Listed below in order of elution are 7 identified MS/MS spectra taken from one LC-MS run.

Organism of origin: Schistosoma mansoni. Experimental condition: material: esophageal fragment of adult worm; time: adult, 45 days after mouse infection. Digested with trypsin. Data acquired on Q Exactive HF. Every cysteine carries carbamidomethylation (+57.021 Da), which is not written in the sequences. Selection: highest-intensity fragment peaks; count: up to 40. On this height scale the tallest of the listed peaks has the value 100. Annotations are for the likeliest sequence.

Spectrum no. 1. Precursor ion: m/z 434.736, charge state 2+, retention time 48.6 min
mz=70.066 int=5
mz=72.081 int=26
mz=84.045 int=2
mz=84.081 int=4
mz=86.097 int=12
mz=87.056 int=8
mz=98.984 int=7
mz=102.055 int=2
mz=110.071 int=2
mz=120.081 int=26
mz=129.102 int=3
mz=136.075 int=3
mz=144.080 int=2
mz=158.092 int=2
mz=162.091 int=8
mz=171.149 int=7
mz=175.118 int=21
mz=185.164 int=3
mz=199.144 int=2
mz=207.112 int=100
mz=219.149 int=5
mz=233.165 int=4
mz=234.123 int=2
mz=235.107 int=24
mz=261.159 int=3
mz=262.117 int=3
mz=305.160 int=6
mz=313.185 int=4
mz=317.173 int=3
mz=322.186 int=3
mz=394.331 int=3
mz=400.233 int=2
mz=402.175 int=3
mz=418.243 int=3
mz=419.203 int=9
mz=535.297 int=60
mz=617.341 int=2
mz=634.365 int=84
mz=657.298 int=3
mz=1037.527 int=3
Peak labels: 175.118 y1 +R; 322.186 y2 +F; 535.297 y4 +VN; 634.365 y5 +V; 235.107 b2 +SF; 158.092 y1-NH3; 305.160 y2-NH3; 419.203 y3-NH3; 617.341 y5-NH3; 207.112 a2; 171.149 int(VV-CO); 199.144 int(VV); 234.123 int(NF-CO); 262.117 int(NF); 313.185 int(VVN); 72.081 imm V; 87.056 imm N; 120.081 imm F
Proposed peptide: SFVVNFR (fairly high)
Bond coverage: 4 of 6; Stretches of unproven order: S1-F2, V4-N5

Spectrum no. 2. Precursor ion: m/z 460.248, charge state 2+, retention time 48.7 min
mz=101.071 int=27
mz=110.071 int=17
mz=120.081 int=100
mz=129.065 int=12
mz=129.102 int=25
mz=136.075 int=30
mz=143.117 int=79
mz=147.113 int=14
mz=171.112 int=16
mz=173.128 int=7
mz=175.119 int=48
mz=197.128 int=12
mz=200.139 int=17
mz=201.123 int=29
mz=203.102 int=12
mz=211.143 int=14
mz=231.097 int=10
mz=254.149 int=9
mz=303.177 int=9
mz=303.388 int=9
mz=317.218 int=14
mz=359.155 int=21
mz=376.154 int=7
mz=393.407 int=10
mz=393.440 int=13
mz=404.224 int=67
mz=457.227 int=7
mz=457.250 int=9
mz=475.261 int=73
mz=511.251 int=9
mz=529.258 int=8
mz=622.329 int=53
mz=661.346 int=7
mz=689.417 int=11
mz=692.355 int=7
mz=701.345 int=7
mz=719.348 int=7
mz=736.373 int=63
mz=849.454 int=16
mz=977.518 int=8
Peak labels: 147.113 y1 +K; 317.218 y3 +LG; 692.355 y6 +M[Oxidation]DI; 129.102 y1-H2O; 200.139 a2
Proposed peptide: NLM[Oxidation]DILGK (fairly high)
Bond coverage: 3 of 7; Species: Schistosoma mansoni; Stretches of unproven order: N1-L2, M3-I5, L6-G7
Likely interfering peptide: GLTEQINFATQR, 3+, precursor 459.91. Ions: 171.112 b2; 175.119 y1; 303.177 y2; 404.224 y3; 475.261 y4; 529.258 b5; 622.329 y5; 736.373 y6; 849.454 y7; 977.518 y8

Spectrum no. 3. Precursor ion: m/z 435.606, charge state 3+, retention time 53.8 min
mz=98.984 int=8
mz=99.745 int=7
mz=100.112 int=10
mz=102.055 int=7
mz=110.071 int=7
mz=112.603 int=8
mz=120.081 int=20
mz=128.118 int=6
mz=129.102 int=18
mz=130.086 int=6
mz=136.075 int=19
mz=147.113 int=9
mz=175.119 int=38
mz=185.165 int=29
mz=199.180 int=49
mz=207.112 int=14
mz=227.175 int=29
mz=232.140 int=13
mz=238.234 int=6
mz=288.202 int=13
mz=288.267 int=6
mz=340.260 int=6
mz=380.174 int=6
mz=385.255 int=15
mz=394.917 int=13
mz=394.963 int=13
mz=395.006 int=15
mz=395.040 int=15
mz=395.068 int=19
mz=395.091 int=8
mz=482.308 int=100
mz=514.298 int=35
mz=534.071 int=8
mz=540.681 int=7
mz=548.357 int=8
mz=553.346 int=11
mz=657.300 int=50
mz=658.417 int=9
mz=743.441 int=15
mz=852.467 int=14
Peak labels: 175.119 y1 +R; 288.202 y2 +L; 385.255 y3 +P; 482.308 y4 +P; 553.346 y5 +A; 852.467 y8 +ANN; 227.175 b2 +LI; 340.260 b3 +I; 199.180 a2
Proposed peptide: LIIIANNAPPLR (high)
Bond coverage: 8 of 11; Species: Schistosoma mansoni; Stretches of unproven order: A5-N7

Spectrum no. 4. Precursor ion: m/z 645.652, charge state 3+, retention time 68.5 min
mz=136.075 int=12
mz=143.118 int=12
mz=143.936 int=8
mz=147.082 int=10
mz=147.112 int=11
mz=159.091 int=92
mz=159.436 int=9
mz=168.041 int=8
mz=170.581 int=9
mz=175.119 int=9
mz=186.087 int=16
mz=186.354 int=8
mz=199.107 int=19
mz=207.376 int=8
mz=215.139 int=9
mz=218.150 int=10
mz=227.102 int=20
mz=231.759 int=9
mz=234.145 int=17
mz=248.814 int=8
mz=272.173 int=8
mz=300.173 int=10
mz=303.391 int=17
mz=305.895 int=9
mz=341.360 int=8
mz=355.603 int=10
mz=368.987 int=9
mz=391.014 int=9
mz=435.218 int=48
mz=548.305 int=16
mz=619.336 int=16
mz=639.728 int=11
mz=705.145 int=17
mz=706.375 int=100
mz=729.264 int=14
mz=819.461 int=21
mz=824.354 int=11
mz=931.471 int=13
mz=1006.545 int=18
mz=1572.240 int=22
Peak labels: 147.112 y1 +K; 234.145 y2 +S; 435.218 y4 +SN; 548.305 y5 +L; 619.336 y6 +A; 706.375 y7 +S; 819.461 y8 +L; 186.087 b2 +AN; 729.264 b7-NH3; 159.091 imm W
Proposed peptide: ANSESEQLAWLSALSNSK (fairly high)
Bond coverage: 8 of 17; Stretches of unproven order: A1-N2, S3-W10, S15-N16

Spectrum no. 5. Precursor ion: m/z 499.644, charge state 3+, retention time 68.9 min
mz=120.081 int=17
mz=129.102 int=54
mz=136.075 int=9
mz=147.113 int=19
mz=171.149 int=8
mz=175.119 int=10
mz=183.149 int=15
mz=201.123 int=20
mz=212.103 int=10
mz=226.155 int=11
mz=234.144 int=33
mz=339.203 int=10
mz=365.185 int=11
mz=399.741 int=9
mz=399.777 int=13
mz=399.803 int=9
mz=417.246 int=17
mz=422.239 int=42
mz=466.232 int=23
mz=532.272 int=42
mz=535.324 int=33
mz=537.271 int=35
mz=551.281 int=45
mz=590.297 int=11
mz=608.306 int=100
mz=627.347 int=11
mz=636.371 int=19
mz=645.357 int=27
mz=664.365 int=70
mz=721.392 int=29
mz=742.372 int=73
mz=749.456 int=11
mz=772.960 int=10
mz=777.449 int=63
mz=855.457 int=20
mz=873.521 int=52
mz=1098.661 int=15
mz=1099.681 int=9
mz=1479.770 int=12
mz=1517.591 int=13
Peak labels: 147.113 y1 +K; 422.239 y3 +FQ; 535.324 y4 +L; 873.521 y7 +PLQ; 1098.661 y9 +PK; 201.123 b2 +LS; 129.102 y1-H2O; 120.081 imm F
Proposed peptide: LSVVPKPLQLFQK (high)
Bond coverage: 6 of 12; Stretches of unproven order: L1-S2, P5-K6, P7-Q9, F11-Q12
Likely interfering peptide: LPPNIEIIAATMSK, 3+, precursor 499.95. Ions: 234.144 y2; 365.185 y3; 466.232 y4; 537.271 y5; 608.306 y6; 664.365 b6; 721.392 y7; 777.449 b7

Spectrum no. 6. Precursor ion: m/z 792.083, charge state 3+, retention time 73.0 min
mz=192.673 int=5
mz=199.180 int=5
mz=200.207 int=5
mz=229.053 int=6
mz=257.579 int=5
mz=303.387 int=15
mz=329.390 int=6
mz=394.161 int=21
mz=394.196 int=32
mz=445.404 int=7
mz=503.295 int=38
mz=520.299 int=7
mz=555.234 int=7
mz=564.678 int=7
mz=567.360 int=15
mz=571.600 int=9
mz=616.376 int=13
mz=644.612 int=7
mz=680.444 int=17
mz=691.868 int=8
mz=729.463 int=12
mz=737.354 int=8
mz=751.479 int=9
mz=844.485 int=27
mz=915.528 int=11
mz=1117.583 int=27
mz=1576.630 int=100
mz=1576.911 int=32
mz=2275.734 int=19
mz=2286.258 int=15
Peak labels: 503.295 y4; 616.376 y5 +I; 729.463 y6 +L; 844.485 y7 +D; 915.528 y8 +A; 1117.583 y10 +DS; 567.360 b5; 680.444 b6 +I; 751.479 b7 +A
Proposed peptide: RLPSIIADNGGYDSADLISQLR (fairly high)
Bond coverage: 9 of 21; Species: Schistosoma mansoni; Stretches of unproven order: R1-I5, D8-Y12, D13-S14, S19-R22

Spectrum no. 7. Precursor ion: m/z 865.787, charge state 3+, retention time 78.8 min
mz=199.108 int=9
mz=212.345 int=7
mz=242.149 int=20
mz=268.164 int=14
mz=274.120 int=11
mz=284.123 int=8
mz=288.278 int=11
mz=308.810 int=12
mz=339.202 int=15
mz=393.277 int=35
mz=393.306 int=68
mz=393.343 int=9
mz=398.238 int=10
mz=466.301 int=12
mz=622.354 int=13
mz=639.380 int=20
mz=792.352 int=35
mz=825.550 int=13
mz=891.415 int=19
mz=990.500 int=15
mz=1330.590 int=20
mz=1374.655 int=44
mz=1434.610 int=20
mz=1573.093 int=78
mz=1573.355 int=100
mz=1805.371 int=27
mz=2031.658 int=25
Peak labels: 792.352 y6; 891.415 y7 +V; 990.500 y8 +V; 1374.655 y12; 242.149 b2 +LQ; 639.380 b6; 622.354 b6-NH3; 268.164 int(PIG); 284.123 int(PEG); 339.202 int(PIGA); 398.238 int(IGNI)
Proposed peptide: LQIGNILPIGAMPEGTVVCNLEEK (fairly high)
Bond coverage: 6 of 23; Species: Schistosoma mansoni; Stretches of unproven order: L1-Q2, I3-I6, L7-M12, P13-T16, C19-K24